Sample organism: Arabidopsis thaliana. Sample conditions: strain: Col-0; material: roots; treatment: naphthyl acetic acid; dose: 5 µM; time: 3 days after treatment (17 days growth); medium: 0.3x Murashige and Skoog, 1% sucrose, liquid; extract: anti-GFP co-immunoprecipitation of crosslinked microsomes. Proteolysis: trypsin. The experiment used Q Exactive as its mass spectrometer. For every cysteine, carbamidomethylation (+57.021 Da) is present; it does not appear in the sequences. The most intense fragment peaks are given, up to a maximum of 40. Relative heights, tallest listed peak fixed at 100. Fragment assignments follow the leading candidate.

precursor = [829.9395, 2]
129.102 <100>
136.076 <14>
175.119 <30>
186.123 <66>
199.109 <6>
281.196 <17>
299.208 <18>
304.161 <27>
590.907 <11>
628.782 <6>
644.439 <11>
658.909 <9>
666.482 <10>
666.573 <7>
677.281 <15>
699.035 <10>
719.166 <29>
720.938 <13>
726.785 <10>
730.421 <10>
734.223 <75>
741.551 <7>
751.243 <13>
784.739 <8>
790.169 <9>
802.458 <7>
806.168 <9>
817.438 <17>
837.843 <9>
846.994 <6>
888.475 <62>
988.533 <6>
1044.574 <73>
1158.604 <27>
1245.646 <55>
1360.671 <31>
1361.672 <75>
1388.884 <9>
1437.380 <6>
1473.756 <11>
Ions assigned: y1+ +R (175.119), y2+ +E (304.161), y6+ (730.421), y7+ +S (817.438), y8+ +A (888.475), y10+ +GV (1044.574), y11+ +N (1158.604), y12+ +S (1245.646), y13+ +D (1360.671), y14+ +I (1473.756), b2+ +GK (186.123), b3+ +I (299.208), b3-H2O+ (281.196)
Leading candidate: GKIDSNGVASALLEER [secure, 99%]
Modified residues: none
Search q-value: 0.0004
Measured neutral mass: 1657.864 Da
Residues whose order the peaks leave open: G1-K2, G7-V8, A11-E14